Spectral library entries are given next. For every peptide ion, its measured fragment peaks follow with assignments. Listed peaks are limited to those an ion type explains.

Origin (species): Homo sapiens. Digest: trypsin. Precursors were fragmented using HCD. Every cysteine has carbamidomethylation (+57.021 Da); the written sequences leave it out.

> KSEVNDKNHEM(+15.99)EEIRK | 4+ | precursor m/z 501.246
(129.102 100) (y1-H2O)
(110.071 21) (H immonium)
(102.055 15) (E immonium)
(416.297 14) (y3)
(601.284 11) (y9^2+)
(674.380 11) (y5)
(147.113 9) (y1)
(130.086 9) (y1-NH3)
(545.339 7) (y4)
(497.243 7) (parent-NH3^4+ 13C)
(496.991 4) (parent-NH3^4+)
(829.396 4) (y13^2+)
(569.283 4) (y9-CH4SO^2+)
(544.264 4) (y8^2+)
(665.330 4) (y10^2+)
(771.360 3) (y12-NH3^2+)
(328.150 3) (b3-NH3)
(541.259 3) (b5-NH3)
(303.213 3) (y2)
(886.456 3) (y7-CH4SO)
Certainty: 0.99